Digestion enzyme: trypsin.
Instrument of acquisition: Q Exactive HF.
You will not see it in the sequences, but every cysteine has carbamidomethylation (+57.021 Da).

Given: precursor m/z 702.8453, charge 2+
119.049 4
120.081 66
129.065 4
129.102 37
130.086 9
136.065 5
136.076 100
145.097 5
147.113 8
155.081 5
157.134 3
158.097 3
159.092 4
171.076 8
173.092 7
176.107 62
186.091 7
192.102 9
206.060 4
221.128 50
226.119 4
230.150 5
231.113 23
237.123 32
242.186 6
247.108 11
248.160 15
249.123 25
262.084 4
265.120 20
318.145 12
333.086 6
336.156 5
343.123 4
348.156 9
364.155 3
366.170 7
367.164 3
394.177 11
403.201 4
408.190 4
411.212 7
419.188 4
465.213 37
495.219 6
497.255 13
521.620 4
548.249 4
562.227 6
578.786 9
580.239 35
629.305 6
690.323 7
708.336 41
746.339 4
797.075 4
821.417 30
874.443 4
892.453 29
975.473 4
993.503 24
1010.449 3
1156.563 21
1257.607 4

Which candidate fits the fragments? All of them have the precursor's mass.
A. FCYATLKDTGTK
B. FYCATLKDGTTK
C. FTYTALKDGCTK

Option: C; peptide: FTYTALKDGCTK.

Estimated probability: 0.99
Fragment ions:
mz,ion
120.081,immonium F
129.102,y1-H2O
130.086,y1-NH3
136.076,immonium Y
145.097,internal-TA-CO
147.113,y1
155.081,internal-TA-H2O
173.092,internal-TA
221.128,a2
230.150,y2-H2O
231.113,b2-H2O
237.123,internal-TY-CO
242.186,internal-LK
247.108,internal-TY-H2O
248.160,y2
249.123,b2
262.084,internal-CT
265.120,internal-TY
318.145,internal-YTA-H2O
333.086,internal-DGC
336.156,internal-YTA
394.177,b3-H2O
408.190,y3
411.212,y7++
465.213,y4
495.219,b4-H2O
497.255,y9++
562.227,y5-H2O
578.786,y10++
580.239,y5
629.305,y11++
690.323,y6-H2O
708.336,y6
821.417,y7
874.443,y8-H2O
892.453,y8
993.503,y9
1156.563,y10
1257.607,y11